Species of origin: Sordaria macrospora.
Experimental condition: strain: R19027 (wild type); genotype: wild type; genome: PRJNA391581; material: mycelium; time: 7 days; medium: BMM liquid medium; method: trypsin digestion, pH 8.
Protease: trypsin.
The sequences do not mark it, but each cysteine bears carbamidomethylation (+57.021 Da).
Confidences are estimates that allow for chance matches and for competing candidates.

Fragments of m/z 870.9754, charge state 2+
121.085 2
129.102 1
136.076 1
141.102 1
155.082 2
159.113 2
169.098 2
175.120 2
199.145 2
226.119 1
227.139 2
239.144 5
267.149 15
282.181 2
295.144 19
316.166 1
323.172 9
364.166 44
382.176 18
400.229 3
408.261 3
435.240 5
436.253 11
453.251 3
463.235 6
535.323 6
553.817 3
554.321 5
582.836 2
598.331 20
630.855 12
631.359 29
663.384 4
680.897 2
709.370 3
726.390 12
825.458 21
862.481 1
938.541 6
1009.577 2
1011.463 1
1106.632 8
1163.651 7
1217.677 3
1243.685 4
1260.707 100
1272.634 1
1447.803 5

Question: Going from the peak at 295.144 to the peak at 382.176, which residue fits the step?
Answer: Observed difference: 87.032. Matching residue: serine (S). Residue mass: 87.032.

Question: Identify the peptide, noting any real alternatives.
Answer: FFSVPGPAIVQPTPQR (almost certain, 99%)

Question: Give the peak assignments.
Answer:
| m/z | ion |
|---|---|
| 1260.71 | y12 |
| 364.17 | b3-H2O |
| 825.46 | y7 |
| 598.33 | y5 |
| 295.14 | b2 |
| 382.18 | b3 |
| 267.15 | a2 |
| 726.39 | y6 |
| 630.86 | y12 2+ |
| 436.25 | internal PGPAI |
| 323.17 | internal PGPA |
| 1106.63 | y10 |
| 1163.65 | y11 |
| 938.54 | y8 |
| 463.24 | b4-H2O |
| 535.32 | internal PGPAIV |
| 1243.69 | y12-NH3 |
| 709.37 | y6-NH3 |
| 400.23 | y3 |
| 553.82 | y10 2+ |
| 175.12 | y1 |
| 282.18 | internal PAI |
| 155.08 | internal PG |
| 1009.58 | y9 |
| 169.10 | internal PA |
| 141.10 | internal PA-CO |
| 226.12 | internal QP |

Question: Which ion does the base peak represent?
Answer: m/z 1260.707 is due to y12, that is, the last 12 residues (PGPAIVQPTPQR), charge 1+.

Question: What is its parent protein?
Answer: Luciferase-like domain-containing protein (SMACR_08553, A0A8S9A1G6), residues 219 to 234.

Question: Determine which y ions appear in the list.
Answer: y1, y3, y5, y6, y7, y8, y9, y10, y11 and y12.